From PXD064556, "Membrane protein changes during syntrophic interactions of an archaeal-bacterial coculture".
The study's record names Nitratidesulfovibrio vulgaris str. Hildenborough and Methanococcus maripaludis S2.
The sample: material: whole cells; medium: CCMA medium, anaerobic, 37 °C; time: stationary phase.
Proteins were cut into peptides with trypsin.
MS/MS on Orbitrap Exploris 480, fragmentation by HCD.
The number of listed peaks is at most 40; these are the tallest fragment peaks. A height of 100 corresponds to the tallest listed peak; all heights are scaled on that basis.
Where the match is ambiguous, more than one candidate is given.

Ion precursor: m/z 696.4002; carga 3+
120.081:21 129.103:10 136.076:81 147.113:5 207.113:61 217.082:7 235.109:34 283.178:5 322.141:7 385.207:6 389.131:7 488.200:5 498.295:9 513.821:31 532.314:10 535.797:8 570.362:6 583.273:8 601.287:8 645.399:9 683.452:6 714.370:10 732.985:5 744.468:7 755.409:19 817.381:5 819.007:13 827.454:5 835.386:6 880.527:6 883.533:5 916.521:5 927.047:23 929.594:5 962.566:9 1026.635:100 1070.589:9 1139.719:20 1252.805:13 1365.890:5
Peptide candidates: {"YASEGDVLLIPGKVLGAGSLK": "tentative, 50%", "YASEGDVILIPGKVLGAGSLK": "tentative, 50%"}
Neutral mass: 2086.179 Da
Ions assigned, assuming the first:
mz,ion
1026.635,y11
136.076,imm. Y
207.113,a2
235.109,b2
513.821,y11++
927.047,y19++
1139.719,y12
819.007,y17++
1252.805,y13
129.103,y1-H2O
532.314,y6
645.399,y7
962.566,y20++
389.131,int(SEGD)
744.468,y8
217.082,int(SE)
322.141,b3
570.362,y12++
385.207,int(GDVL)
683.452,y14++
835.386,b8
1365.890,y14
283.178,int(PGK)
147.113,y1
929.594,y10
732.985,y15++
883.533,y18++
817.381,b8-H2O